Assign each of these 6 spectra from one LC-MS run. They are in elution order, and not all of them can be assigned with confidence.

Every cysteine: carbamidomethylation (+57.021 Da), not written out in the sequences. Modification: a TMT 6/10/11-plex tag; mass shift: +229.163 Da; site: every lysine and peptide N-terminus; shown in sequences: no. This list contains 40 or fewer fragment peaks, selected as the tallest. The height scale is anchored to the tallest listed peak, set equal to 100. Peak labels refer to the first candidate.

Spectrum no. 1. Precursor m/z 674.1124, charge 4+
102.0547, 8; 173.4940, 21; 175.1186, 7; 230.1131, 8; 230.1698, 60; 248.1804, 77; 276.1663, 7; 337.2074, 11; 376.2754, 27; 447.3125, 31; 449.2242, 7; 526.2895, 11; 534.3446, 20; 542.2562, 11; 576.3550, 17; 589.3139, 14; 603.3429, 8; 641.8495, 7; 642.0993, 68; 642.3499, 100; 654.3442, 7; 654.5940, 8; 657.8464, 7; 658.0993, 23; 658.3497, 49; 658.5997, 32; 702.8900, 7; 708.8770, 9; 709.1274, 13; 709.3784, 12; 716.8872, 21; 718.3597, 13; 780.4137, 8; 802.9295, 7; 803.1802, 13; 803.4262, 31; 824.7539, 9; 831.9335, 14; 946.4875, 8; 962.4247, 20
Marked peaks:
y1: 376.2754
y2: 447.3125
y3: 576.3550
y4++: 337.2074
b4: 589.3139
b5: 718.3597
b7: 962.4247
b9++: 716.8872
b11++: 831.9335
b13++: 946.4875
imm E: 102.0547
tag ion: 230.1698
Assignment: STGNEEDLKTETQQPEAK with an M+1 precursor
Match confidence: almost certain

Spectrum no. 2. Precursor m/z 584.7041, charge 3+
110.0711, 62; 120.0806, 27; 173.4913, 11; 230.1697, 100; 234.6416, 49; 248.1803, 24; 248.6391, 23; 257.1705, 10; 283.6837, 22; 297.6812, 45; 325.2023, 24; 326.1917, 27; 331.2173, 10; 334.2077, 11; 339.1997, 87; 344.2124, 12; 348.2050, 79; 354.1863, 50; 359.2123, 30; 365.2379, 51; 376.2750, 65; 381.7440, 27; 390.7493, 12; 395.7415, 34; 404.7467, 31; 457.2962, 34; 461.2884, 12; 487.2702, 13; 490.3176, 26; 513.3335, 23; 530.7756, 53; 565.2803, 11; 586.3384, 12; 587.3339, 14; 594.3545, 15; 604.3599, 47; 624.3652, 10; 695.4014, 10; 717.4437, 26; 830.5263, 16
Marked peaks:
y1: 376.2750
y2: 490.3176
y3: 604.3599
y4: 717.4437
y5: 830.5263
b1: 344.2124
b2: 457.2962
b3: 594.3545
b3++: 297.6812
b4: 695.4014
b4++: 348.2050
b5++: 404.7467
b6++: 461.2884
y3-NH3: 587.3339
b4-H2O++: 339.1997
b5-H2O++: 395.7415
imm H: 110.0711
tag ion: 230.1697
Assignment: NLHTLILINNK with an M+1 precursor
Match confidence: almost certain

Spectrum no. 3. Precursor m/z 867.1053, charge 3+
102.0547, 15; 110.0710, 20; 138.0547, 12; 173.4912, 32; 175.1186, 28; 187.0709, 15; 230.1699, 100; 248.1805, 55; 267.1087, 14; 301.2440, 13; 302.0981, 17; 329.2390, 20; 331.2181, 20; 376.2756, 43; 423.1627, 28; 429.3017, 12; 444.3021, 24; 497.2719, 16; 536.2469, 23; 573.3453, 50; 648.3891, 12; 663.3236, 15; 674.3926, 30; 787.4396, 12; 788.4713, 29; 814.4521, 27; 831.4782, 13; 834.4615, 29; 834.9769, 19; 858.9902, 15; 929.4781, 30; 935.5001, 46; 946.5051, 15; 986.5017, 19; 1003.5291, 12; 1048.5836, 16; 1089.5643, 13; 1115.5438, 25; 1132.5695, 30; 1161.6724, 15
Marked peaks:
y4: 497.2719
b1: 331.2181
b2: 444.3021
b3: 573.3453
b4: 674.3926
b5: 831.4782
b6: 946.5051
b7: 1003.5291
b8: 1132.5695
b5-NH3: 814.4521
b6-NH3: 929.4781
b7-NH3: 986.5017
b8-NH3: 1115.5438
int(DGE): 302.0981
imm E: 102.0547
imm H: 110.0710
tag ion: 230.1699
Assignment: TIETR[Deamidated]DGEVVSEATQQQHEVL
Match confidence: about even

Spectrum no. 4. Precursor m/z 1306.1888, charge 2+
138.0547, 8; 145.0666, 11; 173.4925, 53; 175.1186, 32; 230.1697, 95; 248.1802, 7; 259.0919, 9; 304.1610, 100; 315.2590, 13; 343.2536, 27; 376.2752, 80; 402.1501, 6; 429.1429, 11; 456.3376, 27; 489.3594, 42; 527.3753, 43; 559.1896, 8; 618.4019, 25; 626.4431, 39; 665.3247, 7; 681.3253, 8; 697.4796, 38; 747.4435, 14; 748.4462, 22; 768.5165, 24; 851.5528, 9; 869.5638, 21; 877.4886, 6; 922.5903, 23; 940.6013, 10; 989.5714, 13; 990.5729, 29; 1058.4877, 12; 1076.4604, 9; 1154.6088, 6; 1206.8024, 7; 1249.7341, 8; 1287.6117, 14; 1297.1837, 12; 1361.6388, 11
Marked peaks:
y1: 175.1186
y2: 304.1610
y5: 665.3247
y11: 1361.6388
y11++: 681.3253
b1: 343.2536
b2: 456.3376
b3: 527.3753
b4: 626.4431
b5: 697.4796
b6: 768.5165
b7: 869.5638
b8: 940.6013
b11: 1249.7341
b7-H2O: 851.5528
b8-H2O: 922.5903
a1: 315.2590
precursor-NH3++: 1297.1837
int(EE): 259.0919
tag ion: 230.1697
Assignment: LLAVAATAPPDAPNREEVFDER with an M+1 precursor
Match confidence: almost certain

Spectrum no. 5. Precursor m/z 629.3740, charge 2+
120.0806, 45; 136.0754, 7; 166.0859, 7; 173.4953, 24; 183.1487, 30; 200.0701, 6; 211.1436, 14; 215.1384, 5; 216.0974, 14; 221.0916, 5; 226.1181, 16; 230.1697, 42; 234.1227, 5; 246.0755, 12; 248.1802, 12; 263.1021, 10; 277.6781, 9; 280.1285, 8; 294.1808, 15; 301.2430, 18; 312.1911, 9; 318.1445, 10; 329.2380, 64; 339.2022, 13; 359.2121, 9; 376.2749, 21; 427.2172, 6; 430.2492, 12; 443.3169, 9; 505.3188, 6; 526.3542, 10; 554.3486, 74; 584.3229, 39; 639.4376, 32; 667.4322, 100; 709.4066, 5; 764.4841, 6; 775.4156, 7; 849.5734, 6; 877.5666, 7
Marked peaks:
y1: 166.0859
y2: 280.1285
b1: 329.2380
b3: 554.3486
b4: 667.4322
b5: 764.4841
b6: 877.5666
y2-NH3: 263.1021
a1: 301.2430
a3: 526.3542
a4: 639.4376
a6: 849.5734
int(LP-CO): 183.1487
int(LP): 211.1436
int(IT): 215.1384
int(TN): 216.0974
int(PQ): 226.1181
int(PIT-H2O): 294.1808
int(PIT): 312.1911
int(PQL): 339.2022
imm F: 120.0806
tag ion: 230.1697
Assignment: VPQLPITNF
Match confidence: almost certain

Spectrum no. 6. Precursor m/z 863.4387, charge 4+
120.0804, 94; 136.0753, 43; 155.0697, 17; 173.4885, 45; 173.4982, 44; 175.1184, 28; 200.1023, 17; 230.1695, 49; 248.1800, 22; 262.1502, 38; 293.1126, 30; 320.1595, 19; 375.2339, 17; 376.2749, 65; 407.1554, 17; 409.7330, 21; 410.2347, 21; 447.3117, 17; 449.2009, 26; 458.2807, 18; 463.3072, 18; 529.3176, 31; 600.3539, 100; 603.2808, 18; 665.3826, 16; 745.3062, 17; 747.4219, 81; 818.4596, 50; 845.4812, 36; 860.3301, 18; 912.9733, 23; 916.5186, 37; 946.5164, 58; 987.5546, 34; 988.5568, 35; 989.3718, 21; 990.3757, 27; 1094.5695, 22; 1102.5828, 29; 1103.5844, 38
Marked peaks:
y1: 175.1184
y5: 603.2808
b16++: 912.9733
imm Y: 136.0753
tag ion: 230.1695
Assignment: LAASEAATAITHQAMQILGGMGYVTEMPAER with an M+3 precursor
Match confidence: less likely
Other contenders: AYNAGIRNIEM[Oxidation]GCTVFAAMCRLCGLK [less likely]
Another sequence also explains some of the peaks.

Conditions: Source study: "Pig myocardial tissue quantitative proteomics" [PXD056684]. Biological source: Sus scrofa domesticus. Sample details: strain: Large White; material: myocardial tissue. Digestion was done with trypsin. Run on Orbitrap Fusion, fragmented with HCD.